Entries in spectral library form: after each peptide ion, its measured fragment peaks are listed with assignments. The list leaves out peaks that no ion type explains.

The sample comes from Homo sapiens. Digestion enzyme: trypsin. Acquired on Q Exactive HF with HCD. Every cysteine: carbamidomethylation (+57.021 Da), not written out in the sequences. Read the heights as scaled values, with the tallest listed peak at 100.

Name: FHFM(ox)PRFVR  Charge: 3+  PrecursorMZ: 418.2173
110.072	19	imm H
120.081	100	imm F
158.092	7	y1-NH3
175.119	36	y1
216.601	19	b3++
432.196	37	b3
515.233	9	b4-CH4SO
674.397	8	y5
Chance of being right: 0.85

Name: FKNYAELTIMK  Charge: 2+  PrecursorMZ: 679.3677
102.055	9	imm E
104.053	6	imm M
120.081	37	imm F
129.102	100	y1-H2O
130.087	8	y1-NH3
136.076	22	imm Y
147.113	16	y1
276.170	15	b2
278.153	12	y2
390.213	6	b3
391.234	5	y3
492.285	7	y4
605.832	7	y10++
670.850	3	p-NH3++
734.409	6	y6
805.448	11	y7
949.474	4	b8-H2O
968.512	13	y8
1082.554	27	y9
Chance of being right: 0.99